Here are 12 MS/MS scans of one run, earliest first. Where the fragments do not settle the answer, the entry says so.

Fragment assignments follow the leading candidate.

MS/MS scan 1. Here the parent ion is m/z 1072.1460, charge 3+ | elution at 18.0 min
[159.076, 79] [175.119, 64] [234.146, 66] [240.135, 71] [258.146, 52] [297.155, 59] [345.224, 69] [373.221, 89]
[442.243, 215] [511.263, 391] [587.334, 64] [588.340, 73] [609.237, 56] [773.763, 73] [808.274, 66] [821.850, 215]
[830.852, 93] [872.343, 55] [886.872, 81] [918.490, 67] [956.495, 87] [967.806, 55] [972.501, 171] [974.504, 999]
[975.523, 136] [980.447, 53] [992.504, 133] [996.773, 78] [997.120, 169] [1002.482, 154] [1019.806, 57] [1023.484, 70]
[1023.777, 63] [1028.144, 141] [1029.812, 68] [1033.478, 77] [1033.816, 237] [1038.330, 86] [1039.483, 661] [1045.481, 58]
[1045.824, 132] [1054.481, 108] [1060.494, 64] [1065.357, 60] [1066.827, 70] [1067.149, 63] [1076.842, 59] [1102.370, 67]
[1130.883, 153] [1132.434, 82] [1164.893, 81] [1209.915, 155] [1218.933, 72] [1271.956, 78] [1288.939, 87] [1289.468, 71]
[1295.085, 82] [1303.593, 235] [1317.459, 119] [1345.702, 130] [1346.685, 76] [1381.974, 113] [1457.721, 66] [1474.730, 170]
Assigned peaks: 234.146 [y2]; 442.243 [b4]; 511.263 [b5-H3PO4]; 609.237 [b5]; 821.850 [b15-H3PO4²⁺]; 918.490 [y9]; 1002.482 [y18²⁺]; 1039.483 [precursor-H3PO4³⁺]; 1295.085 [y24-NH3²⁺]; 1303.593 [y24²⁺]; 1345.702 [y13]; 1457.721 [y14-NH3]; 1474.730 [y14]
Best match: GLRDS(ph)PSSSEDREEDEPSSRPVTSQTASK - 90%
Molecular formula: C124H205N40O58P; Precursor error: +3.2 ppm; Neutral mass: 3213.416 Da; Residues whose order the peaks leave open: G1-D4, P6-D11, R12-D15, P17-R20, P21-A27, S28-K29

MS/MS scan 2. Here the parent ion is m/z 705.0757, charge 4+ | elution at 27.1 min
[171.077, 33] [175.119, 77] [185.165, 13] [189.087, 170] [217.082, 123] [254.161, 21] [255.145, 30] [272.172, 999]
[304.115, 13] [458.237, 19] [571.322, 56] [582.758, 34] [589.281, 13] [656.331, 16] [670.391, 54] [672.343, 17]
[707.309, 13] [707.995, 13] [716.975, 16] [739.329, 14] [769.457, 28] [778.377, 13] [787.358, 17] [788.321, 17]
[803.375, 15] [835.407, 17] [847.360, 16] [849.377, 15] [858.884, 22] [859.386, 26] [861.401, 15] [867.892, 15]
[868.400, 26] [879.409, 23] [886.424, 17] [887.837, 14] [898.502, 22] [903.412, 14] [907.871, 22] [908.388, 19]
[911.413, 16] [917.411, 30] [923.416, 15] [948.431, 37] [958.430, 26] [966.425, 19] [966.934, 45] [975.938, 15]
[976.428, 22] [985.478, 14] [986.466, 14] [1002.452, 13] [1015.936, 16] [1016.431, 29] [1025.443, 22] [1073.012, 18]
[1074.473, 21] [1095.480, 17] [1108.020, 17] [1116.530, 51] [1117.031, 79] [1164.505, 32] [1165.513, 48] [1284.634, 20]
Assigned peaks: 175.119 [y1]; 189.087 [a2]; 217.082 [b2]; 254.161 [y2-H2O]; 255.145 [y2-NH3]; 272.172 [y2]; 304.115 [b3]; 458.237 [y4]; 571.322 [y5]; 582.758 [b11-H3PO4²⁺]; 670.391 [y6]; 739.329 [b14-H3PO4²⁺]; 769.457 [y7]; 787.358 [b21³⁺]; 788.321 [b14²⁺]; 847.360 [b16-H3PO4²⁺]; 849.377 [b23³⁺]; 887.837 [b16-NH3²⁺]; 898.502 [y8]; 911.413 [b17-H3PO4²⁺]; 958.430 [b9]; 975.938 [b18-H3PO4²⁺]; 1073.012 [y18²⁺]; 1095.480 [b10]; 1164.505 [b11-H3PO4]
Best match: SESGTNPREHS(ph)PSESEKEVVIADPR - 95%
Molecular formula: C112H182N35O48P; Precursor error: +4.4 ppm; Neutral mass: 2816.274 Da; Residues whose order the peaks leave open: S1-E2, G4-P7, R8-E9, S11-E14, S15-K17, A22-D23

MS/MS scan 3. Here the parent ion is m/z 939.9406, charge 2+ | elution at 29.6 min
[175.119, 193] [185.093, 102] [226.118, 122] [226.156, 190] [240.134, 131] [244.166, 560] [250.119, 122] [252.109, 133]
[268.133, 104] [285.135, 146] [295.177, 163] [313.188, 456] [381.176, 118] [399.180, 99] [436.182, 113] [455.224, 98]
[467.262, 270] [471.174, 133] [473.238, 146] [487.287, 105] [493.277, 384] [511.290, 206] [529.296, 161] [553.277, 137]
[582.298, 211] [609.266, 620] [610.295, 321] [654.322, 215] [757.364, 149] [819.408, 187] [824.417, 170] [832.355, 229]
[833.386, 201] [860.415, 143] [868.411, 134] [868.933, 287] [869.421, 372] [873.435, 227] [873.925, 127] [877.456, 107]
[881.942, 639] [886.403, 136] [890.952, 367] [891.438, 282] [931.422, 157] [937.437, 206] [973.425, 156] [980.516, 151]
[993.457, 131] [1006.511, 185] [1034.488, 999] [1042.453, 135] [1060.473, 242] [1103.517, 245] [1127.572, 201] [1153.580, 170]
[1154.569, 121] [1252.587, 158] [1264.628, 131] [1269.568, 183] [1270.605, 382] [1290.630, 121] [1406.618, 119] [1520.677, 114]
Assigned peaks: 226.156 [y2-H2O]; 244.166 [y2]; 313.188 [y3-H3PO4]; 399.180 [NHF internal]; 455.224 [b4-H2O]; 473.238 [b4]; 511.290 [y5-H3PO4]; 582.298 [a5]; 609.266 [y5]; 610.295 [b5]; 757.364 [b6]; 819.408 [y7]; 868.411 [b7-H2O]; 886.403 [b7]; 890.952 [precursor-H3PO4²⁺]; 931.422 [precursor-NH3²⁺]; 973.425 [b8]; 993.457 [y9]; 1042.453 [b9-H2O]; 1060.473 [b9]; 1252.587 [b11-H2O]; 1269.568 [y11]; 1270.605 [b11]; 1406.618 [y12]; 1520.677 [y13]
Best match: TEKNHFESSPLPTS(ph)PK - 95%
Molecular formula: C79H124N21O30P; Precursor error: +5.6 ppm; Neutral mass: 1877.867 Da; Residues whose order the peaks leave open: T1-K3, P10-L11, P12-S14, P15-K16

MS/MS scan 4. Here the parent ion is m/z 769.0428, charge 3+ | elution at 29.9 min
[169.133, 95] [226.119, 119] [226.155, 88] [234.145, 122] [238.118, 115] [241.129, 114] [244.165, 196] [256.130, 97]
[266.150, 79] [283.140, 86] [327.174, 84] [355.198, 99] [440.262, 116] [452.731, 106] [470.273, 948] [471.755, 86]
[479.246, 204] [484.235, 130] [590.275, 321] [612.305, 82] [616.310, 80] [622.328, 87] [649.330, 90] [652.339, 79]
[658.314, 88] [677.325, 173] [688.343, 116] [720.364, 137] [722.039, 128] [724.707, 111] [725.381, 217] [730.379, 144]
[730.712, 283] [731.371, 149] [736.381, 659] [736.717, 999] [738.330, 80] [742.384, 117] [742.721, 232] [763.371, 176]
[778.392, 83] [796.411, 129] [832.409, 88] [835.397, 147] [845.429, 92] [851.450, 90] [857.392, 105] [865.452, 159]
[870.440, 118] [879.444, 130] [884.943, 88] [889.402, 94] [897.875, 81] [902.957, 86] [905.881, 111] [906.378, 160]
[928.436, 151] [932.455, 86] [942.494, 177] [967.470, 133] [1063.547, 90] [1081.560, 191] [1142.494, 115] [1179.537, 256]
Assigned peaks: 234.145 [y2]; 241.129 [b2-NH3]; 327.174 [b3-H3PO4]; 440.262 [b4-H3PO4]; 479.246 [y5]; 616.310 [y6]; 652.339 [b6-H3PO4]; 736.381 [precursor-H3PO4³⁺]; 736.717 [precursor-H3PO4³⁺ isotope]; 763.371 [precursor-NH3³⁺]; 778.392 [y14²⁺]; 796.411 [b14-H3PO4²⁺]; 889.402 [b7-NH3]; 932.455 [y17-NH3²⁺]
Best match: TRS(ph)LPDRTPFHTSLHSGTSK - 65% or T(ph)RSLPDRTPFHTSLHSGTSK - 20%
The peaks do not settle the modification site.
Neutral mass: 2304.107 Da

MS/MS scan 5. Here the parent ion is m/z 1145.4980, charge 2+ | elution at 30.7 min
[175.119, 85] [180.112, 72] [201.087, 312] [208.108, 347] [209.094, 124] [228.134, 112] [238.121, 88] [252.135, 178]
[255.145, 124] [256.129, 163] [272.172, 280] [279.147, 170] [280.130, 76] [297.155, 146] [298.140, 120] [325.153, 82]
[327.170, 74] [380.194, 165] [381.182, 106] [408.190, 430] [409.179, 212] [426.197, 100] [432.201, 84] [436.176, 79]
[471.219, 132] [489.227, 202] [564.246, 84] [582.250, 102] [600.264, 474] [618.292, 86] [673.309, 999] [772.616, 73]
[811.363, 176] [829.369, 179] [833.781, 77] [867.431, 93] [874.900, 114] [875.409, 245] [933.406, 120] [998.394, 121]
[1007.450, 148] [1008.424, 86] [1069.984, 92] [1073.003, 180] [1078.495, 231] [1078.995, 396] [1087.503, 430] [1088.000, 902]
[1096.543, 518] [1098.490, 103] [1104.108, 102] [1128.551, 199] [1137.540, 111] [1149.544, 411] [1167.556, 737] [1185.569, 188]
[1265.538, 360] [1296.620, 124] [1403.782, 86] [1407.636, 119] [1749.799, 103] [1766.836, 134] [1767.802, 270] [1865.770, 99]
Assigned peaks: 175.119 [y1]; 201.087 [AE internal]; 208.108 [b2-H2O]; 209.094 [b2-NH3]; 238.121 [PGT-H2O internal]; 255.145 [y2-NH3]; 256.129 [PGT internal]; 272.172 [y2]; 279.147 [b3-H2O]; 280.130 [b3-NH3]; 297.155 [b3]; 298.140 [PAE internal]; 408.190 [b4-H2O]; 426.197 [b4]; 432.201 [y3]; 471.219 [PGTSQ internal]; 489.227 [y4]; 600.264 [PGTSQE internal]; 673.309 [y6]; 829.369 [y8-H3PO4]; 1007.450 [b10-H2O]; 1008.424 [b10-NH3]; 1167.556 [y12-H3PO4]; 1265.538 [y12]
Best match: QPAEPGTSQEPGLASS(ph)PSGC(cam)PR - 75% or QPAEPGTSQEPGLAS(ph)SPSGC(cam)PR - 20%
The peaks do not settle the modification site.
Neutral mass: 2288.981 Da

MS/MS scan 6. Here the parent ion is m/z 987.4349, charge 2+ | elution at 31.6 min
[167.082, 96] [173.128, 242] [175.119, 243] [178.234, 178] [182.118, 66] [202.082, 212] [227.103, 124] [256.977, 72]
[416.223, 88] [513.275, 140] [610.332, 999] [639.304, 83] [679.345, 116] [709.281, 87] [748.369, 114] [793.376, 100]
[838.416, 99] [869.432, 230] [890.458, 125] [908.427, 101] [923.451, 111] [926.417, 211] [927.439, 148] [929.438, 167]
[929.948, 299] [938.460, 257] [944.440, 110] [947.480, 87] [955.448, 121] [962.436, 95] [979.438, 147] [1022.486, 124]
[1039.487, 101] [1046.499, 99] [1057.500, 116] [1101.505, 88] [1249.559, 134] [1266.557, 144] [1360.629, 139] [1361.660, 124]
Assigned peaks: 175.119 [y1]; 202.082 [b2]; 416.223 [y4]; 513.275 [y5]; 610.332 [y6]; 679.345 [y7-H3PO4]; 926.417 [y9-H3PO4]; 1039.487 [y10-H3PO4]; 1266.557 [b13-H3PO4]; 1360.629 [y13-H3PO4]
Best match: NSGLGSPSHLC(cam)SS(ph)PPGPSR - 95%
Molecular formula: C77H125N26O31PS; Precursor error: +4.6 ppm; Neutral mass: 1972.855 Da; Residues whose order the peaks leave open: N1-S2, G3-S13, G16-S18

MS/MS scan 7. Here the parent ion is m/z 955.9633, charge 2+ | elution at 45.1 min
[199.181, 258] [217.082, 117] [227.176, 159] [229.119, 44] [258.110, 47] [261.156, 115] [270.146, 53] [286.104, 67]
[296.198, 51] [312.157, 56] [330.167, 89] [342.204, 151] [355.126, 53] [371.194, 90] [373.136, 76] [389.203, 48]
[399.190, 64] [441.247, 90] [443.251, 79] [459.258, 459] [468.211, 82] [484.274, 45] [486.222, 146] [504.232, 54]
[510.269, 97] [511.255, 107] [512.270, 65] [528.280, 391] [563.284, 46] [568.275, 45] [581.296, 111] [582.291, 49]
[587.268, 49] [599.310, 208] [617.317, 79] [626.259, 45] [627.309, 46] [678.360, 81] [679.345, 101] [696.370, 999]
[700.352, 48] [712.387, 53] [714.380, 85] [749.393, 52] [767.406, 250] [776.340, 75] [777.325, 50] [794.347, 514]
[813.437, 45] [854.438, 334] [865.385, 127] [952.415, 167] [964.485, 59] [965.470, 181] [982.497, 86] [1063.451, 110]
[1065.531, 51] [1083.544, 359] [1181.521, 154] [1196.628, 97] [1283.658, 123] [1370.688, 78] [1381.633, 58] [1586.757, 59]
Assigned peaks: 199.181 [a2]; 217.082 [DT internal]; 227.176 [b2]; 229.119 [LD internal]; 261.156 [y2]; 312.157 [LDT-H2O internal]; 330.167 [LDT internal]; 342.204 [b3]; 389.203 [TSSL internal]; 441.247 [y4-H2O]; 443.251 [b4]; 459.258 [y4]; 512.270 [b5-H2O]; 528.280 [y5-H3PO4]; 599.310 [b6-H2O]; 617.317 [b6]; 626.259 [y5]; 696.370 [y7-H3PO4]; 712.387 [b7-H2O]; 767.406 [y8-H3PO4]; 776.340 [y7-H2O]; 777.325 [y7-NH3]; 794.347 [y7]; 813.437 [b8-H2O]; 854.438 [y9-H3PO4]; 865.385 [y8]; 952.415 [y9]; 982.497 [y10-H3PO4]; 1063.451 [y10-NH3]; 1083.544 [y11-H3PO4]; 1181.521 [y11]; 1196.628 [b12-H2O]; 1283.658 [y13-H3PO4]; 1370.688 [y14-H3PO4]; 1381.633 [y13]; 1586.757 [y16-H3PO4]
Best match: ILDTSSLTQSAPAS(ph)PTNK - 98%
Molecular formula: C77H132N21O33P; Precursor error: +4.5 ppm; Neutral mass: 1909.912 Da; Residues whose order the peaks leave open: T8-Q9, P12-A13, P15-T16, N17-K18

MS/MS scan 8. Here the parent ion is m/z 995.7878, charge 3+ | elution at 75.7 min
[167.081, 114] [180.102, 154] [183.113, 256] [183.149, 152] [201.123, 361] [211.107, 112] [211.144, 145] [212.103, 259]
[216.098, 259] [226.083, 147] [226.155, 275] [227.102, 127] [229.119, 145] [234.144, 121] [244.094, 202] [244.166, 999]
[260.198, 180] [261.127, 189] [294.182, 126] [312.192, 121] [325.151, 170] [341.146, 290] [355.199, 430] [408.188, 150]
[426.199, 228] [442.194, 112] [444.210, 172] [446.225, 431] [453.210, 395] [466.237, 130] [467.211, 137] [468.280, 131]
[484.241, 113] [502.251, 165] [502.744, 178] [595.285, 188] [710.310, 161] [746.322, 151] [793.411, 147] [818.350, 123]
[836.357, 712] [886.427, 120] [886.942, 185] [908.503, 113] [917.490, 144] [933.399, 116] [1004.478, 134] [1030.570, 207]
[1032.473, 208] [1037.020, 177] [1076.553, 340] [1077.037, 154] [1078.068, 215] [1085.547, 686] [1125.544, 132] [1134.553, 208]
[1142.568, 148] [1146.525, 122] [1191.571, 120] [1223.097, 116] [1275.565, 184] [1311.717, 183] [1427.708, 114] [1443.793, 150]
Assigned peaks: 201.123 [a2]; 211.107 [b2-H2O]; 226.155 [y2-H2O]; 229.119 [b2]; 244.166 [y2]; 325.151 [b3-H2O]; 355.199 [y3-H2O]; 426.199 [b4-H2O]; 444.210 [b4]; 484.241 [y4-H2O]; 502.251 [y4]; 746.322 [y6]; 1037.020 [y19-H3PO4²⁺]; 1085.547 [y20-H3PO4²⁺]; 1142.568 [y21-H3PO4²⁺]
Best match: EVNTC(cam)NPSTITGTLSRLS(ph)LDEDEEPK - 45% or EVNTC(cam)NPSTITGTLS(ph)RLSLDEDEEPK - 20% or EVNTC(cam)NPSTIT(ph)GTLSRLSLDEDEEPK - 10% or EVNTC(cam)NPSTITGT(ph)LSRLSLDEDEEPK - 10%
The peaks do not settle the modification site.
Neutral mass: 2984.342 Da

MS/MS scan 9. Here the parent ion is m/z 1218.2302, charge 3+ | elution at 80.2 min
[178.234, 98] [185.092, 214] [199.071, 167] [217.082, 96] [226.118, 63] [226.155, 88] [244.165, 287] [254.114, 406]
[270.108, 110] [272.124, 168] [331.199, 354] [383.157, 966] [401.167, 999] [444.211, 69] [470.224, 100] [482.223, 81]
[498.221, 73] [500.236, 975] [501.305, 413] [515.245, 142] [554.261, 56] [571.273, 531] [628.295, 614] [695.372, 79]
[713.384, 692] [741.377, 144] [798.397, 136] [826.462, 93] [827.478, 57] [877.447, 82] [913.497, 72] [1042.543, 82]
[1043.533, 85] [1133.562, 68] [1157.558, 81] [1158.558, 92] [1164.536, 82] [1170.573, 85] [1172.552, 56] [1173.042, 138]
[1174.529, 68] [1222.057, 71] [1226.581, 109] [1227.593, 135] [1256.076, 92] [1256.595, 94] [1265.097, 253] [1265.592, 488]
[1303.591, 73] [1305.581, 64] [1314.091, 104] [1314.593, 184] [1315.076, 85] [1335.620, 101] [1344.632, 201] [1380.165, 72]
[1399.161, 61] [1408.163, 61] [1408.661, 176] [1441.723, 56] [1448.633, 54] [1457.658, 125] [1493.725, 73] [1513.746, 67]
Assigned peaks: 185.092 [b2]; 199.071 [SE-H2O internal]; 217.082 [SE internal]; 226.155 [y2-H2O]; 244.165 [y2]; 254.114 [b3-H2O]; 270.108 [PDG internal]; 272.124 [b3]; 331.199 [y3]; 383.157 [b4-H2O]; 401.167 [b4]; 470.224 [PDGLS internal]; 482.223 [b5-H2O]; 498.221 [PSPSE internal]; 500.236 [b5]; 501.305 [y5]; 571.273 [b6]; 628.295 [b7]; 695.372 [y7-H2O]; 713.384 [y7]; 741.377 [b8]; 798.397 [b9]; 826.462 [y8]; 913.497 [y9]; 1042.543 [y10]; 1157.558 [y11]; 1158.558 [y11 isotope]; 1172.552 [y23-H3PO4²⁺]; 1226.581 [y12-H3PO4]; 1227.593 [y12-H3PO4 isotope]; 1441.723 [y14-H3PO4]
Best match: (ac)-AASEVAGLGAGTPSPSESSALC(cam)ASKS(ph)DESLPDGLSPK - 60% or (ac)-AASEVAGLGAGTPSPSESSALC(cam)AS(ph)KSDESLPDGLSPK - 20%
The peaks do not settle the modification site.
Neutral mass: 3651.669 Da

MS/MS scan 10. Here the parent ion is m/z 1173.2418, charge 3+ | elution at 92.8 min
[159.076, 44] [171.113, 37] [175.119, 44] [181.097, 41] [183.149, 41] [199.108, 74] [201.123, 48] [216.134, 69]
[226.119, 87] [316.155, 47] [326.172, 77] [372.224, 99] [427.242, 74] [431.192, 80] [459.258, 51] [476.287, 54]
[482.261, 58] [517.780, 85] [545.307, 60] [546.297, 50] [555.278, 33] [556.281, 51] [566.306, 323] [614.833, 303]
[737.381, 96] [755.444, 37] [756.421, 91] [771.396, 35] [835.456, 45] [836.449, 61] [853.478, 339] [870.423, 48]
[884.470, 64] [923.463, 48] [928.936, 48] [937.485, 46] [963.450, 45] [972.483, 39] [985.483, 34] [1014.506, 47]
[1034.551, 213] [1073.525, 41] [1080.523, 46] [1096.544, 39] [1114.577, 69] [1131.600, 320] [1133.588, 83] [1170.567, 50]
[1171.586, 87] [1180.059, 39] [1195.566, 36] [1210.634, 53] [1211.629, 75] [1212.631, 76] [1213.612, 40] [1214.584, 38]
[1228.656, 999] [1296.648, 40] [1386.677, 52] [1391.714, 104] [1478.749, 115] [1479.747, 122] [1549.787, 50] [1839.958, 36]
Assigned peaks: 159.076 [AS internal]; 171.113 [PT-CO internal]; 175.119 [y1]; 181.097 [PT-H2O internal]; 199.108 [PT internal]; 201.123 [b2]; 216.134 [SK internal]; 459.258 [b4-NH3]; 476.287 [b4]; 482.261 [PPTVS internal]; 517.780 [y10²⁺]; 545.307 [b5-H3PO4]; 566.306 [y11²⁺]; 614.833 [y12²⁺]; 737.381 [y7]; 755.444 [b7-H3PO4]; 836.449 [y8]; 1034.551 [y10]; 1096.544 [b20-H3PO4²⁺]; 1114.577 [y11-NH3]; 1131.600 [y11]; 1210.634 [y12-H2O]; 1211.629 [y12-NH3]; 1212.631 [y12-NH3 isotope]; 1228.656 [y12]; 1391.714 [y13]; 1478.749 [y14]; 1479.747 [y14 isotope]; 1549.787 [y15]
Best match: ISKFS(ph)PIEEAKDVESDLASYPPPTVSSSLTSR - 85%
Molecular formula: C151H242N37O57P; Precursor error: +3.5 ppm; Neutral mass: 3516.704 Da; Residues whose order the peaks leave open: I1-S2, K3-F4, S5-L17, P23-T24, S26-S31

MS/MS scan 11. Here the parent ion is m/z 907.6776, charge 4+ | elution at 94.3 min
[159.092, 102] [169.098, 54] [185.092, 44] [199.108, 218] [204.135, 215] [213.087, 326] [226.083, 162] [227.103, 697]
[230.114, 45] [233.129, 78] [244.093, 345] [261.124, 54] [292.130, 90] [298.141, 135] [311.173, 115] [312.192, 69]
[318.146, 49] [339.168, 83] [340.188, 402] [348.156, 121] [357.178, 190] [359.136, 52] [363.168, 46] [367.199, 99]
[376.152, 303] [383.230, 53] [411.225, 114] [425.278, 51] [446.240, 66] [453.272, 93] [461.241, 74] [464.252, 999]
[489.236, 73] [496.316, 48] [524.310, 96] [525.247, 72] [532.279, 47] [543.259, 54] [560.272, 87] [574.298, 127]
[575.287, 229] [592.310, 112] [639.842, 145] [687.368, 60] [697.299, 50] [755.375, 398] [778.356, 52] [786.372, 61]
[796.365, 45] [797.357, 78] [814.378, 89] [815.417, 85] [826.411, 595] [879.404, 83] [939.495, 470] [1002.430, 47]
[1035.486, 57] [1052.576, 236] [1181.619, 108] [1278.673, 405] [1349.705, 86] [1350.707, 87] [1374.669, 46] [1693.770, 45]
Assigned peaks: 159.092 [Imm-W]; 169.098 [AP internal]; 185.092 [PD-CO internal]; 199.108 [PE-CO internal]; 204.135 [y2]; 213.087 [PD internal]; 226.083 [b2-H2O]; 227.103 [PE internal]; 233.129 [PY-CO internal]; 244.093 [b2]; 261.124 [PY internal]; 292.130 [YQ internal]; 298.141 [APE internal]; 318.146 [PYG internal]; 339.168 [b3-H2O]; 340.188 [PEI internal]; 357.178 [b3]; 359.136 [WDG internal]; 363.168 [AYQ internal]; 367.199 [y3]; 376.152 [PDY internal]; 411.225 [IAPE internal]; 446.240 [y4-H2O]; 453.272 [PEII internal]; 464.252 [y4]; 489.236 [PDYI internal]; 524.310 [PEIIA internal]; 525.247 [b4-H2O]; 543.259 [b4]; 560.272 [PDYIA internal]; 575.287 [y5-NH3]; 592.310 [y5]; 639.842 [y11²⁺]; 687.368 [PEIIAY internal]; 697.299 [b6-H2O]; 755.375 [y6]; 796.365 [b7-H2O]; 814.378 [b7]; 826.411 [y7]; 939.495 [y8]; 1052.576 [y9]; 1181.619 [y10]; 1278.673 [y11]; 1349.705 [y12]; 1350.707 [y12 isotope]; 1374.669 [b12-H2O]
Best match: ENIWDGVTTKTFC(cam)GT(ph)PDYIAPEIIAYQPYGK - 75% or ENIWDGVTTKTFC(cam)GTPDY(ph)IAPEIIAYQPYGK - 5% or ENIWDGVTTKT(ph)FC(cam)GTPDYIAPEIIAYQPYGK - 5% or ENIWDGVTT(ph)KTFC(cam)GTPDYIAPEIIAYQPYGK - 5%
The peaks do not settle the modification site.
Neutral mass: 3626.681 Da

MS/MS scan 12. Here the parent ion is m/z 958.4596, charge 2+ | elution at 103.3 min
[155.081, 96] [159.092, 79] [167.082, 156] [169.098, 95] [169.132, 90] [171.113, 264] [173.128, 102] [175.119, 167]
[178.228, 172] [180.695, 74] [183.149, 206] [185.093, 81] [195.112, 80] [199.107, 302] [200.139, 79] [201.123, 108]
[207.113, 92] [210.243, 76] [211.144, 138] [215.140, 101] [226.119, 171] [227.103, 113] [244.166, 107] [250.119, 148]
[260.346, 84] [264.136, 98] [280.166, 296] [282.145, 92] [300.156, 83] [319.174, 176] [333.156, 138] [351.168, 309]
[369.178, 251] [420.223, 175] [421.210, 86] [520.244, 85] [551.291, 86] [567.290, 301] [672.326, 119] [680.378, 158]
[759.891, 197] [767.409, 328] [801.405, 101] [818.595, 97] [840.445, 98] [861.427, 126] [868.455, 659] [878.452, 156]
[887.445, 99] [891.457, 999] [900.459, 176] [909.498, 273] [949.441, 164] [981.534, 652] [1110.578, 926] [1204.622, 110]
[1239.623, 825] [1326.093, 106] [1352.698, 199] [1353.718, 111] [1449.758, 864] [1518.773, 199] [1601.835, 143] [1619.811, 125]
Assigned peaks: 171.113 [a2]; 173.128 [SL-CO internal]; 175.119 [y1]; 183.149 [PL-CO internal]; 199.107 [b2]; 201.123 [SL internal]; 211.144 [PL internal]; 215.140 [LT internal]; 282.145 [b3-H2O]; 300.156 [b3]; 319.174 [y3]; 369.178 [b4-H3PO4]; 420.223 [y4]; 567.290 [y5]; 680.378 [y6]; 759.891 [y14-H3PO4²⁺]; 767.409 [y7]; 868.455 [y8]; 949.441 [precursor-H2O²⁺]; 981.534 [y9]; 1110.578 [y10]; 1239.623 [y11]; 1352.698 [y12]; 1449.758 [y13]; 1518.773 [y14-H3PO4]; 1619.811 [y15-H3PO4]
Best match: TPTS(ph)PLEELTSLFTSGR - 99%
Molecular formula: C80H131N20O32P; Precursor error: +3.7 ppm; Neutral mass: 1914.905 Da; Residues whose order the peaks leave open: T1-P2, S15-G16

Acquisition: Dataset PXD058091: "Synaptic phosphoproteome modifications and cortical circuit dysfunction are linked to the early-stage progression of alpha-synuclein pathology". The sample was taken from Mus musculus. Sample details: strain: C57; material: sensorimotor cortex homogenate; treatment: monomeric alpha-synuclein (control); time: 3 months post-injection; extract: phosphopeptide enrichment (PolyMAC). The proteins had been digested by trypsin. Recorded with HCD fragmentation (instrument: Orbitrap Fusion Lumos).